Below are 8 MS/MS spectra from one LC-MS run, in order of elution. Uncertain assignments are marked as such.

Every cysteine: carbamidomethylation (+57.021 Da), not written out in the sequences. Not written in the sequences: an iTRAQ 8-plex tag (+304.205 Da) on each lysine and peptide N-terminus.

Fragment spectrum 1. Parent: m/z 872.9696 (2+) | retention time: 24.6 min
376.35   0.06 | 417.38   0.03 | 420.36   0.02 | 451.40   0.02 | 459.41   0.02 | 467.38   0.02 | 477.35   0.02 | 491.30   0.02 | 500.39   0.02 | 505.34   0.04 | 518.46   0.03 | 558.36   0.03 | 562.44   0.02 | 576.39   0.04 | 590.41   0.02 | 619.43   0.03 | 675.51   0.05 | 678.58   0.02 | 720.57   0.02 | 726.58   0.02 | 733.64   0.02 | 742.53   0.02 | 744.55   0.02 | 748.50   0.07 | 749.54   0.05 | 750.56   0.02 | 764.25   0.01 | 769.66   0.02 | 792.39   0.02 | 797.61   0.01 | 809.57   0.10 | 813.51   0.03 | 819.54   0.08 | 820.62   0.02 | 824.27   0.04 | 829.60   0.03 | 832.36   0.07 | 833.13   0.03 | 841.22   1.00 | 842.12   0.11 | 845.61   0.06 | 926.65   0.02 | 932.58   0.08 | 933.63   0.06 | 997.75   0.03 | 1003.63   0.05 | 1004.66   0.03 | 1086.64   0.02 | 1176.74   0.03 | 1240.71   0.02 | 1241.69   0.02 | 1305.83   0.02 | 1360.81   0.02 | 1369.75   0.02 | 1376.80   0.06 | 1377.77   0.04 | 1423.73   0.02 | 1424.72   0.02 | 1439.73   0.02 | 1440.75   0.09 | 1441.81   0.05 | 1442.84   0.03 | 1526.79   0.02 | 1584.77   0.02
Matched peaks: 451.40 (y1), 742.53 (y3), 813.51 (y4), 997.75 (y6), 1240.71 (y8), 376.35 (b1), 505.34 (b2), 619.43 (b3), 748.50 (b4), 819.54 (b5), 932.58 (b6), 1003.63 (b7), 562.44 (y2-NH3), 477.35 (a2), 820.62 (b5 iso1), 933.63 (b6 iso1), 1004.66 (b7 iso1), 1241.69 (y8 iso1)
Likeliest peptide: AENEALAM[Dioxidation]QK [40%]
Precursor neutral mass: 1743.925 Da

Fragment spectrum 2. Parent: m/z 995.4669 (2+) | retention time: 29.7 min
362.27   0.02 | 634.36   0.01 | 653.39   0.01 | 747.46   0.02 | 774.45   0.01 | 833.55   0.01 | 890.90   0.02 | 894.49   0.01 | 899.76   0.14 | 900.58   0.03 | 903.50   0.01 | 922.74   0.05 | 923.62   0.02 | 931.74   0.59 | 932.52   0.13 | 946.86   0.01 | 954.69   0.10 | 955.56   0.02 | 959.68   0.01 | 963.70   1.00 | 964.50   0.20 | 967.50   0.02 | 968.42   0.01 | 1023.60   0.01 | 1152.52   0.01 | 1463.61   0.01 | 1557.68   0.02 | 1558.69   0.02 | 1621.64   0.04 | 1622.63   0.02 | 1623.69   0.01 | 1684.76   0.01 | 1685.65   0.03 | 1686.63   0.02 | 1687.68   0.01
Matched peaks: none
Likeliest peptide: GTGGGLM[Oxidation]EEM[Dioxidation]NAMLAR [20%] / GTGGGLM[Oxidation]EEMNAM[Dioxidation]LAR [20%]
The peaks do not settle the modification site.
Precursor neutral mass: 1988.919 Da

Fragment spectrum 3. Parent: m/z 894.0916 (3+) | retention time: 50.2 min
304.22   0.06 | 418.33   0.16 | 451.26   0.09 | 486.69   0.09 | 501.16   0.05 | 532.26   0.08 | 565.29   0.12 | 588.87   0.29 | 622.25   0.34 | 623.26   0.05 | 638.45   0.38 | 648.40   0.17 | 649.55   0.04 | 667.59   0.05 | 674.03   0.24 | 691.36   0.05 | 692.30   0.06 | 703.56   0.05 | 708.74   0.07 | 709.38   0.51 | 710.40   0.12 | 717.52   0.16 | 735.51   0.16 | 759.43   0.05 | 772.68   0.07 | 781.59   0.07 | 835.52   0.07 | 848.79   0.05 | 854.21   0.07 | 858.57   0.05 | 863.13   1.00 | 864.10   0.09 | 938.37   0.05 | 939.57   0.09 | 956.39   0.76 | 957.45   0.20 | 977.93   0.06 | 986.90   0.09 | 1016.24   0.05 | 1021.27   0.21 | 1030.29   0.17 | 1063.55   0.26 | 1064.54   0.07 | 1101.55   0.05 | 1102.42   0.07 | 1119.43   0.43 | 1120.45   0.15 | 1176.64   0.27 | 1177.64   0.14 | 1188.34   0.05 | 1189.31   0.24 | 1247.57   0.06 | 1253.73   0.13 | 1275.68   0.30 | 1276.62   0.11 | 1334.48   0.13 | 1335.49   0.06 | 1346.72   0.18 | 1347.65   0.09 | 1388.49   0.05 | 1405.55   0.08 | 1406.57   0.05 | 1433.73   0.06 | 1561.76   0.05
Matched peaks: 304.22 (y2), 451.26 (y3), 565.29 (y4), 622.25 (y5), 709.38 (y6), 956.39 (y8), 1119.43 (y9), 1247.57 (y10), 1334.48 (y11), 1405.55 (y12), 703.56 (y12++), 418.33 (b1), 648.40 (b3), 735.51 (b4), 1063.55 (b7), 1176.64 (b8), 588.87 (b8++), 1275.68 (b9), 638.45 (b9++), 1346.72 (b10), 674.03 (b10++), 1433.73 (b11), 717.52 (b11++), 1561.76 (b12), 781.59 (b12++), 863.13 (b13++), 986.90 (b15++), 1030.29 (b16++), 1189.31 (b19++), 1253.73 (b20++), 691.36 (y6-H2O), 692.30 (y6-NH3), 938.37 (y8-H2O), 1101.55 (y9-H2O), 1102.42 (y9-NH3), 1021.27 (b16-H2O++), 623.26 (y5 iso1), 649.55 (b3 iso1), 710.40 (y6 iso1), 957.45 (y8 iso1), 1064.54 (b7 iso1), 1120.45 (y9 iso1), 1177.64 (b8 iso1), 1276.62 (b9 iso1), 1335.49 (y11 iso1), 1347.65 (b10 iso1), 1406.57 (y12 iso1)
Likeliest peptide: LTESPCALVASQYGW[Trp->Kynurenin]SGNM[Oxidation]ER [90%]
Protein: Endoplasmin (Hsp90b1, Q66HD0); Precursor neutral mass: 2679.253 Da

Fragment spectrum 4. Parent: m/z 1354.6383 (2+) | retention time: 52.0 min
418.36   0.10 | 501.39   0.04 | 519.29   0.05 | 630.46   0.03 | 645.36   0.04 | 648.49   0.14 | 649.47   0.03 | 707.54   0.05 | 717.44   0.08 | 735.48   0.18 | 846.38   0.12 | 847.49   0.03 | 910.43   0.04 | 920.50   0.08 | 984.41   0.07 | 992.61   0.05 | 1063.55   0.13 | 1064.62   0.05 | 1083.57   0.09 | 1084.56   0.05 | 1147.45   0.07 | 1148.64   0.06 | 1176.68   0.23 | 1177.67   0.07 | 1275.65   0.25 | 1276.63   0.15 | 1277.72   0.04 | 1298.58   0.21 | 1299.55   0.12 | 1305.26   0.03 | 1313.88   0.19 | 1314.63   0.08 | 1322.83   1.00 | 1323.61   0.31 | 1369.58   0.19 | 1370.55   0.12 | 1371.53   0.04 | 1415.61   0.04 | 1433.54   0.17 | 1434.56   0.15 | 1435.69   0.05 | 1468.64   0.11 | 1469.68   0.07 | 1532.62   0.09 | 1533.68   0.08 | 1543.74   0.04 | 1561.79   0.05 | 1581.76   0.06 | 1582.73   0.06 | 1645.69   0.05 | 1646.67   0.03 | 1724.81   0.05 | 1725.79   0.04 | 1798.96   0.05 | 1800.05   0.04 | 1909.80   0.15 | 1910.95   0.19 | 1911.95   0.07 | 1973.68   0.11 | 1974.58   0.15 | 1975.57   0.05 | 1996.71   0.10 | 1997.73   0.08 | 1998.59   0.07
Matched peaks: 984.41 (y8), 1147.45 (y9), 1433.54 (y12), 1532.62 (y13), 1645.69 (y14), 1973.68 (y17), 418.36 (b1), 519.29 (b2), 648.49 (b3), 735.48 (b4), 992.61 (b6), 1063.55 (b7), 1176.68 (b8), 1561.79 (b12), 1724.81 (b13), 910.43 (y7-NH3), 1415.61 (y12-H2O), 501.39 (b2-H2O), 630.46 (b3-H2O), 1543.74 (b12-H2O), 707.54 (a4), 717.44 (b4-H2O or y12++), 1275.65 (b9 or y10), 649.47 (b3 iso1), 1064.62 (b7 iso1), 1177.67 (b8 iso1), 1434.56 (y12 iso1), 1533.68 (y13 iso1), 1646.67 (y14 iso1), 1725.79 (b13 iso1), 1974.58 (y17 iso1)
Likeliest peptide: LTESPCALVASQYGW[Dioxidation]SGNM[Oxidation]ER [80%]
Precursor neutral mass: 2707.262 Da

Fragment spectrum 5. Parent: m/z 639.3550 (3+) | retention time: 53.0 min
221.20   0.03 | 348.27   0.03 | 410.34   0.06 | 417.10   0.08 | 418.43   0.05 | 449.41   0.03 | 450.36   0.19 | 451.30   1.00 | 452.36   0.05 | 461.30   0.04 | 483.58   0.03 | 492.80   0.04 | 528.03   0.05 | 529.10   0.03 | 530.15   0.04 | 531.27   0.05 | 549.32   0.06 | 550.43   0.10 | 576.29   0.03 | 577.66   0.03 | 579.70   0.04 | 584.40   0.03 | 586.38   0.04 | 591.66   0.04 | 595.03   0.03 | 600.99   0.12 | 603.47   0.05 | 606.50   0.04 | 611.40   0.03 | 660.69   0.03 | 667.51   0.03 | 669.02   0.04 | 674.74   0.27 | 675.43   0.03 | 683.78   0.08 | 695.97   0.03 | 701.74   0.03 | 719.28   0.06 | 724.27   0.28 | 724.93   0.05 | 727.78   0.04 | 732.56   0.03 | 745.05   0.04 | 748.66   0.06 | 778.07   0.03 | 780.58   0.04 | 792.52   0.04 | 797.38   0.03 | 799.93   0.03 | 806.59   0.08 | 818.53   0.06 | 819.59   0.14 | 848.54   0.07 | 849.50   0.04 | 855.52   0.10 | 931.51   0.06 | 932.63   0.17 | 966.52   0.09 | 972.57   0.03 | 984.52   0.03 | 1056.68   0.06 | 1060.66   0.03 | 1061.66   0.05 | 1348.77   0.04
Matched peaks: 451.30 (y1), 550.43 (y2), 855.52 (y4), 984.52 (y5), 492.80 (y5++), 549.32 (y6++), 748.66 (b4), 819.59 (b5), 410.34 (b5++), 932.63 (b6), 1061.66 (b7), 966.52 (y5-H2O), 1348.77 (b9-H2O), 674.74 (b9-H2O++), 724.27 (b10-H2O++), 606.50 (a3), 452.36 (y1 iso1)
Likeliest peptide: SLENAIEW[Dioxidation]SVK [80%]
Precursor neutral mass: 1915.043 Da

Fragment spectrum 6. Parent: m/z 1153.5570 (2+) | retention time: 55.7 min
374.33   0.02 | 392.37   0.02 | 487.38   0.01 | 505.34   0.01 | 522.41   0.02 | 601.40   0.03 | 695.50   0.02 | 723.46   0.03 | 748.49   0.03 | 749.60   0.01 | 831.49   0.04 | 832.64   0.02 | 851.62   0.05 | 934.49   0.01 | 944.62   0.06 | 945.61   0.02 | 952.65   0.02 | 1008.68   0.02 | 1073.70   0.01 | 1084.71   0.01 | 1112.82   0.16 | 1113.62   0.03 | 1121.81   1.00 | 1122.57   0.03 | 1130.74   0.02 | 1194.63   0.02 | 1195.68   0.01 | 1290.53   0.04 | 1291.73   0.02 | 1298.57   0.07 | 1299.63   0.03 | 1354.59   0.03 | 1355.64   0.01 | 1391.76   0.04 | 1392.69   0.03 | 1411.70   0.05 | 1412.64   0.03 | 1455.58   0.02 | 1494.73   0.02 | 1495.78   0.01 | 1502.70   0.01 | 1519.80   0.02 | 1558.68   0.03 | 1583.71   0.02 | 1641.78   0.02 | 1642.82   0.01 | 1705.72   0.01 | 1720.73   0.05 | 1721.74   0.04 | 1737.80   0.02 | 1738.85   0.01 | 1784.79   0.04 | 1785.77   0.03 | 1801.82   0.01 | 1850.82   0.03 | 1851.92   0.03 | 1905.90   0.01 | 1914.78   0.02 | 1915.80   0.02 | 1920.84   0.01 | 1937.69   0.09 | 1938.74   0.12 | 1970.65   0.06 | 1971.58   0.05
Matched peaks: 601.40 (y5), 748.49 (y6), 1008.68 (y8), 1354.59 (y11), 1455.58 (y12), 723.46 (b3), 851.62 (b4), 1112.82 (b6), 1298.57 (b8), 1411.70 (b9), 1558.68 (b10), 1784.79 (y14-NH3), 749.60 (y6 iso1), 1299.63 (b8 iso1), 1355.64 (y11 iso1), 1412.64 (b9 iso1), 1785.77 (y14-NH3 iso1)
Likeliest peptide: SLW[Dioxidation]QTCGELM[Oxidation]FSLEPR [90%]
Precursor neutral mass: 2305.099 Da

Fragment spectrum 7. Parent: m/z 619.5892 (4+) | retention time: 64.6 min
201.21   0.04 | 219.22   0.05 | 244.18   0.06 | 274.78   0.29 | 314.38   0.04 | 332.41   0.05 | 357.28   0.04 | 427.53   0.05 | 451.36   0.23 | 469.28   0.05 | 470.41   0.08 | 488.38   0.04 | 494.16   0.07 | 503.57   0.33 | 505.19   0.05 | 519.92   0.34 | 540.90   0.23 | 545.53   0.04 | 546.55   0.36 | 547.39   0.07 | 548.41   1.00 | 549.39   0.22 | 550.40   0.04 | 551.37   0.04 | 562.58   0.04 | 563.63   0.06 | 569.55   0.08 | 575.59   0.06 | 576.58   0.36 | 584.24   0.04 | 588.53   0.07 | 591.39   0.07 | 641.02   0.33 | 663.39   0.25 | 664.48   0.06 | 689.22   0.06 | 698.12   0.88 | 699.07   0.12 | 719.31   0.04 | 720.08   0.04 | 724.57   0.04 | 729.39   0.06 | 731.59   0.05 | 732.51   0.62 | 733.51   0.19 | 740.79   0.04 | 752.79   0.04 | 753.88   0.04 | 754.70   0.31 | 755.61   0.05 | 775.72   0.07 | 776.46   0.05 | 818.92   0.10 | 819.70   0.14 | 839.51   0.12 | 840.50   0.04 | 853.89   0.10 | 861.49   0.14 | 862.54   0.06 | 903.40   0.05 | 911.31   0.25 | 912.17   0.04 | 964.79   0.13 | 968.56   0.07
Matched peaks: none
Likeliest peptide: none found
Precursor neutral mass: 2474.328 Da

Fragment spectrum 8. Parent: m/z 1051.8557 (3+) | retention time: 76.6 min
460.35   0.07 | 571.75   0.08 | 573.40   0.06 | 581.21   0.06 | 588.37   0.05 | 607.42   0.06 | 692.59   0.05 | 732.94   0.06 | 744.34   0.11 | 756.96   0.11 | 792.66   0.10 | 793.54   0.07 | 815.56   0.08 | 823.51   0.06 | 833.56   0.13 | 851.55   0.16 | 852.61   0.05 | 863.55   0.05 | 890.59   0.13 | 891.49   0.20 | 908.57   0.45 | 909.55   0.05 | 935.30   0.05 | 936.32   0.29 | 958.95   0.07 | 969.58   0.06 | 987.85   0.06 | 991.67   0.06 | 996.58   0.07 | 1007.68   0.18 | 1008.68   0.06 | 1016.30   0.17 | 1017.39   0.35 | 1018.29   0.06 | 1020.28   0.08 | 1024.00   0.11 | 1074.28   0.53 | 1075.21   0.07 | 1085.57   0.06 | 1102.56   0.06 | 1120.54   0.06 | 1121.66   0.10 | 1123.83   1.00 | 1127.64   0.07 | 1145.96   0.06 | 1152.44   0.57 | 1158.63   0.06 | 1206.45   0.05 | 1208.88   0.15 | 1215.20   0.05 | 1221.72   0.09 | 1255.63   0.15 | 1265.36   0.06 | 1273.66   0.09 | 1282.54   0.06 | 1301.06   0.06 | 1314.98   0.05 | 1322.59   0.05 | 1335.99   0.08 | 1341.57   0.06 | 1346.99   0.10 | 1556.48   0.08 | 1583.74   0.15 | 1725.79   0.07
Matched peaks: 851.55 (y7), 908.57 (y8), 1007.68 (y9), 1120.54 (y10), 1255.63 (b9), 756.96 (b11++), 1583.74 (b12), 792.66 (b12++), 936.32 (b15++), 1017.39 (b16++), 1074.28 (b17++), 1123.83 (b18++), 1152.44 (b19++), 1208.88 (b20++), 1282.54 (b21++), 1346.99 (b22++), 573.40 (y5-H2O), 833.56 (y7-H2O), 890.59 (y8-H2O), 891.49 (y8-NH3 or b14-H2O++), 852.61 (y7 iso1), 909.55 (y8 iso1)
Likeliest peptide: FQSSAVM[Oxidation]ALQEASEAYLVGLFEDTNL [60%]
Precursor neutral mass: 3152.545 Da

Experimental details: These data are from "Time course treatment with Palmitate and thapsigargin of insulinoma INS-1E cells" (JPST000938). Sample organism: Rattus rattus. Recorded for this sample: material: INS-1E insulinoma cells; strain: INS-1E. The proteins were cleaved with trypsin. Instrument: LTQ Orbitrap Velos (fragmentation by CID). Fragment masses are of low resolution, good to about 0.5 m/z.